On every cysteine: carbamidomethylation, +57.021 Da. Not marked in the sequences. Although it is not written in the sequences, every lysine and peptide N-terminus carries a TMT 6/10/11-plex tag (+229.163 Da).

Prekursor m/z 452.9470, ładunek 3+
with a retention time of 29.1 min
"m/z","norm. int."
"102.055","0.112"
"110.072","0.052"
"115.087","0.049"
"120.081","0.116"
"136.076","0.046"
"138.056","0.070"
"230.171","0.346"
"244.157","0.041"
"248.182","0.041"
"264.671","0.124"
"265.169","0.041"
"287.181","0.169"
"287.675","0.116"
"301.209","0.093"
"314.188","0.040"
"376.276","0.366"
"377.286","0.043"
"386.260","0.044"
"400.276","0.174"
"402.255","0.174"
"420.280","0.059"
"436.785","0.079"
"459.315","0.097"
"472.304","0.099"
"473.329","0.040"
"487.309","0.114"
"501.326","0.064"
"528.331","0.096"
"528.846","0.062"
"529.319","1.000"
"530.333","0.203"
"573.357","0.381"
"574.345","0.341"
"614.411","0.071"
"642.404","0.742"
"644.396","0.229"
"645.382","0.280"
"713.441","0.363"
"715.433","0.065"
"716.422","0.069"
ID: AVELAANT(-18.01)K - 90%
Modified residues: dehydration on T8 | Chemical formula: C55[13C]8H107N13[15N]2O17 | Calculated monoisotopic mass: 1355.8178 Da | Error: +1.0 ppm | Intensity explained: 64% | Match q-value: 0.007 | Protein match: Transketolase (Tkt, P50137) | Position in protein: 457-465 | Measured neutral mass: 1355.819 Da | Stretches of unproven order: none
Annotation:
- 102.055: imm(E)
- 230.171: cleaved tag
- 287.181: y3++
- 301.209: b1
- 314.188: y4-NH3++
- 376.276: y1
- 400.276: b2
- 459.315: y2
- 501.326: a3
- 529.319: b3
- 573.357: y3
- 614.411: a4
- 642.404: b4
- 644.396: y4
- 713.441: b5
- 715.433: y5

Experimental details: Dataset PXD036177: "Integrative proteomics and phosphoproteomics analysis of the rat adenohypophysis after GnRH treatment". The sample comes from Rattus norvegicus. Sample conditions: material: adenohypophysis; multiplexed conditions: negative control and GnRH (gonadorelin) treated. The protease here was trypsin. Run on Q Exactive HF, fragmented with HCD.